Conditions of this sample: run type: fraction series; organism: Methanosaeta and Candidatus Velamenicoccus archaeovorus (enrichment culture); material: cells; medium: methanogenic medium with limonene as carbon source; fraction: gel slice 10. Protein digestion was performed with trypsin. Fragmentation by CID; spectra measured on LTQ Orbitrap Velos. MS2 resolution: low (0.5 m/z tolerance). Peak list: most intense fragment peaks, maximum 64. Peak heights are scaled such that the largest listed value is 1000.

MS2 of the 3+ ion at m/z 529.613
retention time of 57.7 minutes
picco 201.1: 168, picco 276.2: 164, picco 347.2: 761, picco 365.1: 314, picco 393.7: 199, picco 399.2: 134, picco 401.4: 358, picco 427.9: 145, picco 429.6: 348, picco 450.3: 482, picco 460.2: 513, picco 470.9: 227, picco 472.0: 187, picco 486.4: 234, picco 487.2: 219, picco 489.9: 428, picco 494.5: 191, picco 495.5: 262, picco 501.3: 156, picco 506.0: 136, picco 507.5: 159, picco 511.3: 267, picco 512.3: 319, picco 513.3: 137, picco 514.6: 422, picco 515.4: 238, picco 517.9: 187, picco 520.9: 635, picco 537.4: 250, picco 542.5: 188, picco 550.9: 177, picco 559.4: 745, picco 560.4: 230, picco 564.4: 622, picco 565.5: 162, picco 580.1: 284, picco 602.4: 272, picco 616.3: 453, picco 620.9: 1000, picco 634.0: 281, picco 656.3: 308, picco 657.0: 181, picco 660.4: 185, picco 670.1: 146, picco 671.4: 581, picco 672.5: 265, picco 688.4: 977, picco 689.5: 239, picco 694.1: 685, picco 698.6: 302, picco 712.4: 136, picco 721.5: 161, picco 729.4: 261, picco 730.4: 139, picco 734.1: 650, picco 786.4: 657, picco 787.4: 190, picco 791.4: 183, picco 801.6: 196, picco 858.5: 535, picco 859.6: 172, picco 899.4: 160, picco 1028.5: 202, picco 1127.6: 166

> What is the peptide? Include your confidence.
1) AESAQELGLEVLAEK	confident

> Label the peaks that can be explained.
620.9 is b12++ | 688.4 is y6 | 347.2 is y3 | 559.4 is y5 | 694.1 is y13++ | 786.4 is b8 | 564.4 is b11++ | 671.4 is y6-NH3 | 858.5 is y8 | 460.2 is y4 | 450.3 is b9++ | 616.3 is b6 | 514.6 is b10++ | 401.4 is y7++ | 429.6 is y8++ | 365.1 is b7++ | 656.3 is b13++ | 672.5 is y6-NH3 M+1 | 729.4 is b7 | 689.5 is y6 M+1 | 486.4 is y9++ | 560.4 is y5 M+1 | 1028.5 is b10 | 393.7 is b8++ | 801.6 is y7 | 787.4 is b8 M+1 | 550.9 is y10++ | 859.6 is y8 M+1 | 201.1 is b2 | 1127.6 is b11 | 276.2 is y2 | 899.4 is b9 | 730.4 is b7 M+1

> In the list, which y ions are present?
y2, y3, y4, y5, y6, y7, y8, y9, y10 and y13.